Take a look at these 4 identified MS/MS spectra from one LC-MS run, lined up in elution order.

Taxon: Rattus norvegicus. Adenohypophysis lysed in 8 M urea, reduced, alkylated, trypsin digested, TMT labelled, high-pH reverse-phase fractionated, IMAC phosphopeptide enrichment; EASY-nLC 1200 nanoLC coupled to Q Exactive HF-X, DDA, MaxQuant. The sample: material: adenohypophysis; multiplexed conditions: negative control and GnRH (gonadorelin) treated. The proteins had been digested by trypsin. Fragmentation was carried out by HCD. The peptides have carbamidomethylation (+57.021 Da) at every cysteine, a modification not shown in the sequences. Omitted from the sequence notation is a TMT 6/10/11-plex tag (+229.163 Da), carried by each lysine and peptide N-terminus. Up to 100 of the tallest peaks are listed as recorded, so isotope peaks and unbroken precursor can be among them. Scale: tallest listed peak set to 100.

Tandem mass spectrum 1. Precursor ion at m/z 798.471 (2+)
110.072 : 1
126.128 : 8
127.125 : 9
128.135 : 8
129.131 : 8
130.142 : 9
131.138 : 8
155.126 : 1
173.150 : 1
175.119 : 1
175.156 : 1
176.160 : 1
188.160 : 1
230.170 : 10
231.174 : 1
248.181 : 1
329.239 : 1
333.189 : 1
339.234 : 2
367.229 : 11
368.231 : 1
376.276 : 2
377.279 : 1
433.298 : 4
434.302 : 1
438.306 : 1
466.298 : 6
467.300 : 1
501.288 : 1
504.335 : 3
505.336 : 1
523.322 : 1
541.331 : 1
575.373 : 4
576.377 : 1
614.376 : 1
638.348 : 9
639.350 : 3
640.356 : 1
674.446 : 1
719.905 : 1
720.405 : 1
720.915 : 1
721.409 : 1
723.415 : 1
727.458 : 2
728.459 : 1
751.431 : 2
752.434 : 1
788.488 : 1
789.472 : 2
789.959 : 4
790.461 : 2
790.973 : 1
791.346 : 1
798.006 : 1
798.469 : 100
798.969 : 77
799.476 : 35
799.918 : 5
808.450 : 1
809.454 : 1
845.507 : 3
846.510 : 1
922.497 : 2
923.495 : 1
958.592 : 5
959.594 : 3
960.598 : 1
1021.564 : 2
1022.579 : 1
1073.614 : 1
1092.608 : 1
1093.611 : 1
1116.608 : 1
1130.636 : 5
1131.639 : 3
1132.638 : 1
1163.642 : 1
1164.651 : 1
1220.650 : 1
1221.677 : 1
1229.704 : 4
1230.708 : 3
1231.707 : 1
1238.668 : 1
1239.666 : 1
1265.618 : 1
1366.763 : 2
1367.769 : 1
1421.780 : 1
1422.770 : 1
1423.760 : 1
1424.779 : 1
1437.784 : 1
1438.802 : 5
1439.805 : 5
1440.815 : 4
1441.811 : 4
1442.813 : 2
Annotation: 376.276 y1; 433.298 y2; 504.335 y3; 575.373 y4; 674.446 y5; 788.488 y6; 845.507 y7; 958.592 y8; 1073.614 y9; 1130.636 y10; 1229.704 y11; 367.229 b1; 466.298 b2; 523.322 b3; 638.348 b4; 751.431 b5; 808.450 b6; 922.497 b7; 1021.564 b8; 1092.608 b9; 1163.642 b10; 1220.650 b11; 339.234 a1; 438.306 a2; 789.472 precursor-H2O 2+; 789.959 precursor-NH3 2+; 798.469 precursor 2+; 110.072 immonium H; 230.170 whole tag; 126.128 tag reporter; 127.125 tag reporter; 128.135 tag reporter; 129.131 tag reporter; 130.142 tag reporter; 131.138 tag reporter; 231.174 whole tag 13C; 368.231 b1 13C; 377.279 y1 13C; 434.302 y2 13C; 467.300 b2 13C; 505.336 y3 13C; 576.377 y4 13C; 639.350 b4 13C; 640.356 b4 13C2; 752.434 b5 13C; 790.461 precursor-NH3 2+ 13C; 798.969 precursor 2+ 13C; 799.476 precursor 2+ 13C2; 809.454 b6 13C; 846.510 y7 13C; 923.495 b7 13C; 959.594 y8 13C; 960.598 y8 13C2; 1093.611 b9 13C; 1131.639 y10 13C; 1132.638 y10 13C2; 1164.651 b10 13C; 1230.708 y11 13C; 1231.707 y11 13C2
Call: HVGDLGNVAAGK - very high, 99%

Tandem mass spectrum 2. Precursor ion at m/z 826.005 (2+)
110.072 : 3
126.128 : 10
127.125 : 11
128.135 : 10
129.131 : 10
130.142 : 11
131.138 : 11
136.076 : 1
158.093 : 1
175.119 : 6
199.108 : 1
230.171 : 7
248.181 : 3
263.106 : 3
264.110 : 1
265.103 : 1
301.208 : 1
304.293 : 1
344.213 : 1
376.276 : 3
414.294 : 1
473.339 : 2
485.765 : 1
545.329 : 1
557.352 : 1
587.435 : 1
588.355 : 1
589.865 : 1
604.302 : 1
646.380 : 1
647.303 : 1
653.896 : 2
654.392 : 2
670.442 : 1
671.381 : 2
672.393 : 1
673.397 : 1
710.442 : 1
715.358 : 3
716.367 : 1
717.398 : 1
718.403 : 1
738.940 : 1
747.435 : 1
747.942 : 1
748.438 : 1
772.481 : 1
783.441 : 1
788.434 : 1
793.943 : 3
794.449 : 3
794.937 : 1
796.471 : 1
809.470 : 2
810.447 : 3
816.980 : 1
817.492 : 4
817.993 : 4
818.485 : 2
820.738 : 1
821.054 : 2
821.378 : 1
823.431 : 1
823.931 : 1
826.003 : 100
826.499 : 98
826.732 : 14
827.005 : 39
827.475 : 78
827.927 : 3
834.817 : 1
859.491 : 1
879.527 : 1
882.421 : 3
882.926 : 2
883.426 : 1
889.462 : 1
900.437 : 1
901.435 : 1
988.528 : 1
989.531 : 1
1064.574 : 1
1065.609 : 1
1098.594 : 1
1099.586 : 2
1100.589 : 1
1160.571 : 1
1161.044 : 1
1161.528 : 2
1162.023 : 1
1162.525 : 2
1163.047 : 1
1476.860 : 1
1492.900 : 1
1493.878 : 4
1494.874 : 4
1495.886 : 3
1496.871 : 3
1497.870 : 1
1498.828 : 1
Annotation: 175.119 y1; 772.481 y7; 1064.574 y9; 587.435 b1; 879.527 b3; 589.865 b6 2+; 653.896 b7 2+; 710.442 b8 2+; 1476.860 b9; 738.940 b9 2+; 158.093 y1-NH3; 816.980 precursor-H2O 2+; 817.492 precursor-NH3 2+; 826.003 precursor 2+; 136.076 immonium Y; 230.171 whole tag; 126.128 tag reporter; 127.125 tag reporter; 128.135 tag reporter; 129.131 tag reporter; 130.142 tag reporter; 131.138 tag reporter; 654.392 b7 2+ 13C; 817.993 precursor-NH3 2+ 13C; 826.499 precursor 2+ 13C; 827.005 precursor 2+ 13C2
Call: KYESVLQLGR - high, 95%

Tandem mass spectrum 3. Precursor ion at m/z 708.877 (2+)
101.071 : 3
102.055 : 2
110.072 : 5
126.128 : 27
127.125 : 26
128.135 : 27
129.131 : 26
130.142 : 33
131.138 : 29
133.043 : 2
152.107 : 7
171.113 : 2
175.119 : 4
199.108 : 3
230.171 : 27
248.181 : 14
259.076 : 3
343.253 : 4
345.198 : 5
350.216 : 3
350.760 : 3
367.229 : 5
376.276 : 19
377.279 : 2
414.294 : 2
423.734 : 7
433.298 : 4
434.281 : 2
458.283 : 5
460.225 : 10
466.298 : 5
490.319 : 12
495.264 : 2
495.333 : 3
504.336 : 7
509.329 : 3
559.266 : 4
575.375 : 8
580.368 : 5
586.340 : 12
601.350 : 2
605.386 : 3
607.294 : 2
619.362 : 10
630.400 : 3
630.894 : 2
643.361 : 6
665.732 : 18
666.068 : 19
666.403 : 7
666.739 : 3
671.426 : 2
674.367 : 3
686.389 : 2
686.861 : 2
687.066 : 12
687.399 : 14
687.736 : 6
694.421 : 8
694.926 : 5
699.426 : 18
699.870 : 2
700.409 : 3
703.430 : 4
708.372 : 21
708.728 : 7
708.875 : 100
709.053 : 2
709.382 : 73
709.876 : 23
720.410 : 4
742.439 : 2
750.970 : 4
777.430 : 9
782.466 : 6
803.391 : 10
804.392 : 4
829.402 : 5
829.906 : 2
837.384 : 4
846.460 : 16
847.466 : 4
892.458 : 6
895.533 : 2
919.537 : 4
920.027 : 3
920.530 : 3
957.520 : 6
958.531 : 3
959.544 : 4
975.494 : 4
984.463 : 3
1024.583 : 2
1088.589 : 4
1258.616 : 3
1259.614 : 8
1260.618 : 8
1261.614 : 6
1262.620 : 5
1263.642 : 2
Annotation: 376.276 y1; 433.298 y2; 580.368 y3; 957.520 y6; 345.198 b1; 460.225 b2; 607.294 b3; 837.384 b5; 699.870 precursor-H2O 2+; 708.875 precursor 2+; 102.055 immonium E; 230.171 whole tag; 126.128 tag reporter; 127.125 tag reporter; 128.135 tag reporter; 129.131 tag reporter; 130.142 tag reporter; 131.138 tag reporter; 377.279 y1 13C; 709.382 precursor 2+ 13C; 958.531 y6 13C
Call: DDFTEFGK - high, 90%
Likely also present: IDQLM(ox)IEM(ox)DGTENK (3+, m/z 709.70): 458.283 b2; 490.319 y2; 586.340 b3; 619.362 y3; 699.426 b4; 720.410 y4; 777.430 y5; 846.460 b5; 892.458 y6; 959.544 b6; 1088.589 b7

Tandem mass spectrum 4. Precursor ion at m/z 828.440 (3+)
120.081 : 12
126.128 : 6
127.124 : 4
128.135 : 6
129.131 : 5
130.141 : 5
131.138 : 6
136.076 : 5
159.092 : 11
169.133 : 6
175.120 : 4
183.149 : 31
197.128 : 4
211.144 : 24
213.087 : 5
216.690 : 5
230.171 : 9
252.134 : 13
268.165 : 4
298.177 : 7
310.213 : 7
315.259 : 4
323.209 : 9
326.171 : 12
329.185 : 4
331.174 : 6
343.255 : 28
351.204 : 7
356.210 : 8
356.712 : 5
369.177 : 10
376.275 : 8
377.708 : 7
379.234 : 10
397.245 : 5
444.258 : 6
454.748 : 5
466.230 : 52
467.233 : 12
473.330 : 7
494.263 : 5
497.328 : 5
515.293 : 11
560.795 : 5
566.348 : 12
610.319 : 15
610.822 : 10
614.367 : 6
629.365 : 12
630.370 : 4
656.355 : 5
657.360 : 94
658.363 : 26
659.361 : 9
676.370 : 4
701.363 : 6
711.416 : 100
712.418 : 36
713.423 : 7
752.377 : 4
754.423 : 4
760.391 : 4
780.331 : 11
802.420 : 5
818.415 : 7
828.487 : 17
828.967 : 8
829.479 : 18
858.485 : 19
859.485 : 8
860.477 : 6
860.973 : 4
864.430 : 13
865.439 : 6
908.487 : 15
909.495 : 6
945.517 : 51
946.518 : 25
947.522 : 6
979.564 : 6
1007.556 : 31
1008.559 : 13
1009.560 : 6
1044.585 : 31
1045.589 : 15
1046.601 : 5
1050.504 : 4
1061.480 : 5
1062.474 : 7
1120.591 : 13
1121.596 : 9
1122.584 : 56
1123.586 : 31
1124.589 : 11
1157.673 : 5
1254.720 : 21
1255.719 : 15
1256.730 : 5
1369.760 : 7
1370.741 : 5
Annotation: 376.275 y1; 752.377 y4; 1120.591 y8; 560.795 y8 2+; 701.363 b4; 864.430 b5; 1050.504 b6; 136.076 immonium Y; 159.092 immonium W; 230.171 whole tag; 126.128 tag reporter; 127.124 tag reporter; 128.135 tag reporter; 129.131 tag reporter; 130.141 tag reporter; 131.138 tag reporter; 865.439 b5 13C; 1121.596 y8 13C
Call: DIQDYWISLPGTLCSEK - high, 90%